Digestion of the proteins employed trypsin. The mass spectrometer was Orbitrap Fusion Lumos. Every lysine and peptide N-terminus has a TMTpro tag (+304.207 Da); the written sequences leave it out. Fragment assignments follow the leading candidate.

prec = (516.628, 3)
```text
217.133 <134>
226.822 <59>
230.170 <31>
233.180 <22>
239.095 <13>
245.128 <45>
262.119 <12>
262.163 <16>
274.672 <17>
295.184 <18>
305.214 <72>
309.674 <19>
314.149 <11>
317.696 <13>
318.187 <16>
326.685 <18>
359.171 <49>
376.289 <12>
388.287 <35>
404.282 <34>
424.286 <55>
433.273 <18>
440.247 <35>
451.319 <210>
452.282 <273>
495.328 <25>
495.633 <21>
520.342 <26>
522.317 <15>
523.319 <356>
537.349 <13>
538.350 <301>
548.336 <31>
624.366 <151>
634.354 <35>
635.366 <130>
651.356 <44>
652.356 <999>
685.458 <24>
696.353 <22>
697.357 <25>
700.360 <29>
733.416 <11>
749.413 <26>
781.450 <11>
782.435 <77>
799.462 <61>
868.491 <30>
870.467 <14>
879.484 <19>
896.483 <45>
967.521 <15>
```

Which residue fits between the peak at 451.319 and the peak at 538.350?
The residue mass of serine (S) is 87.032, which matches the gap of 87.031.

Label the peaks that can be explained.
451.319 → y1 +K
538.350 → y2 +S
799.462 → y4 +FN
452.282 → b1 +F
523.319 → b2 +A
652.356 → b3 +E
749.413 → b4 +P
896.483 → b5 +F
520.342 → y2-18
635.366 → y3-17
317.696 → y3-18^2+
318.187 → y3-17^2+
781.450 → y4-18
782.435 → y4-17
879.484 → y5-17
440.247 → y5-17^2+
634.354 → b3-18
424.286 → a1
495.328 → a2
624.366 → a3
868.491 → a5
217.133 → internal PF-28
245.128 → internal PF
262.119 → internal FN
359.171 → internal PFN
305.214 → tag ion

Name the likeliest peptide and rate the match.
1) FAEPFNSK - high

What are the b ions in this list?
b1, b2, b3, b4 and b5.